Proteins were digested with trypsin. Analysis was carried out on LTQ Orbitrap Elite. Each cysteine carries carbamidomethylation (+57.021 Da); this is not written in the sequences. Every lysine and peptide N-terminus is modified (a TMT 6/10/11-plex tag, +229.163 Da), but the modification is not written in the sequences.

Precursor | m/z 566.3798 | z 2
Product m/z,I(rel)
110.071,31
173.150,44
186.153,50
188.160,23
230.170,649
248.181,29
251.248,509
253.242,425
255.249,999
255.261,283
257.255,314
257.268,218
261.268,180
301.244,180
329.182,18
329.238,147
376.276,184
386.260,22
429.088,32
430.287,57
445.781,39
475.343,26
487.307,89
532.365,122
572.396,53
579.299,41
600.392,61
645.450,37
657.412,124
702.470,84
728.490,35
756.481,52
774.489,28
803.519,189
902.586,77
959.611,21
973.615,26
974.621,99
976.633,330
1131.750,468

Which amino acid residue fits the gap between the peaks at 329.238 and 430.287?
Subtraction gives 101.049, which matches the residue mass of threonine (T) (101.048).

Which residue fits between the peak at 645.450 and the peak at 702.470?
The gap amounts to 57.020; the matching residue is glycine (G) at residue mass 57.021.

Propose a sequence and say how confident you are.
VTGLGVK (99%)

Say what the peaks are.
376.276 [y1] | 475.343 [y2] | 532.365 [y3] | 645.450 [y4] | 702.470 [y5] | 803.519 [y6] | 329.238 [b1] | 430.287 [b2] | 487.307 [b3] | 600.392 [b4] | 657.412 [b5] | 756.481 [b6] | 301.244 [a1] | 572.396 [a4] | 728.490 [a6] | 1131.750 [p] | 329.182 [internal TGLG] | 230.170 [cleaved tag]